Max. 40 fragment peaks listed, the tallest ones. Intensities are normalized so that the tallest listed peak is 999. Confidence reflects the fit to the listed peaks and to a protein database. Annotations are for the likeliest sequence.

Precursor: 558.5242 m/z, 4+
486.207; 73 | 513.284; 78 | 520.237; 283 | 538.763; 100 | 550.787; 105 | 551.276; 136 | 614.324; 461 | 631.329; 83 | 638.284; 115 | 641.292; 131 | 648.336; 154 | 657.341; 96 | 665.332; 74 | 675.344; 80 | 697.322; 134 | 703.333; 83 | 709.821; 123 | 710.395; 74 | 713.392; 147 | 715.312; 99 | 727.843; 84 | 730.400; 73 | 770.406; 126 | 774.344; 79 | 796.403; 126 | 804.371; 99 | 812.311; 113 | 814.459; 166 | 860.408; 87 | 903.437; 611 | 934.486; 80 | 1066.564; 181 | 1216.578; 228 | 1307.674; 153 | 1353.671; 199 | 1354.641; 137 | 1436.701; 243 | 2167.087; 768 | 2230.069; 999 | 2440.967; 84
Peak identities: 520.24 y4 | 648.34 y5 +K | 614.32 b6 | 713.39 b7 +V | 1307.67 b12 | 1436.70 b13 +E | 860.41 y7-CH4SO | 1216.58 y10-CH4SO | 934.49 b9-NH3
Peptide candidates: {"LRGTADVTHDLQEM[+15.9949]KEESR": 0.90}
Mods: oxidation on M14
Matched intensity: 25%
Residues whose order the peaks leave open: L1-D6, T8-Q12, E16-R19

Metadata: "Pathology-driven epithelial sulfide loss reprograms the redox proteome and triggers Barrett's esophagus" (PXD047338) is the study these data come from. Taxonomy: Homo sapiens. Recorded for this sample: material: esophageal biopsy. Digestion: trypsin. Spectrometer: timsTOF Pro 2.